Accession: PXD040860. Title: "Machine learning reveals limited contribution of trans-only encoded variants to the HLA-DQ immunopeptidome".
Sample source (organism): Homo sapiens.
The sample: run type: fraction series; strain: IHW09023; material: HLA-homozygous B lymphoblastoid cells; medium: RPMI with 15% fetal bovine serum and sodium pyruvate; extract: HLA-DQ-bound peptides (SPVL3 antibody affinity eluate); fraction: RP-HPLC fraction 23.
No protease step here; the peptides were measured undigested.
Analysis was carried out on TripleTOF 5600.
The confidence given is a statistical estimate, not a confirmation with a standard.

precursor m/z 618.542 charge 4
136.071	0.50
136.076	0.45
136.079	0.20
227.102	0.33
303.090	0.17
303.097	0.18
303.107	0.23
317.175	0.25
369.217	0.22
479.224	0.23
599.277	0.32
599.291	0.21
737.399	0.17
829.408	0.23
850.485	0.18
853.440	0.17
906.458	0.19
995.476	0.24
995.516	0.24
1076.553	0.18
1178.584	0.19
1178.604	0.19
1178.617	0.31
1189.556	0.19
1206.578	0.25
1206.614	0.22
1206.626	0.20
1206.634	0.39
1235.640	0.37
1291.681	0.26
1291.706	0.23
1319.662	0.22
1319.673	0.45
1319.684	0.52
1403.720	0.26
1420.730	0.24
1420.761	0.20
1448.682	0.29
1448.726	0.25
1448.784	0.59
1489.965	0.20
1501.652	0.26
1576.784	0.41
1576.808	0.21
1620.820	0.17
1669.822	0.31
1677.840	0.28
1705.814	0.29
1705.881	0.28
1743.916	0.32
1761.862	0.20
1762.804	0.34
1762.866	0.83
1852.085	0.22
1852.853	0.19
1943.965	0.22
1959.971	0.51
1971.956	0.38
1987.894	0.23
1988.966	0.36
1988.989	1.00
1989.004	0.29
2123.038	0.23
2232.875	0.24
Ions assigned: 599.277 = b5, 1206.614 = b10, 1319.684 = b11 +I, 1448.726 = b12 +E, 1576.784 = b13 +Q, 1705.814 = b14 +E, 853.440 = b14^2+, 1762.866 = b15 +G, 1988.966 = b17 +PE, 227.102 = b4-NH3^2+, 906.458 = b8-NH3, 1189.556 = b10-NH3, 1971.956 = b17-NH3, 1178.604 = a10, 1291.681 = a11, 1420.730 = a12, 1677.840 = a14, 136.076 = imm Y
Best candidate: SPREEPRAPWIEQEGPEYWD [0.90]
PTMs: none; Molecular formula: C111H155N29O36; Theoretical neutral mass: 2470.1190 Da; Explained intensity: 31%; Cleavages seen: 8 of 19; Protein match: HLA class I histocompatibility antigen, B alpha chain (HLA-B, P01889); Measured neutral mass: 2470.139 Da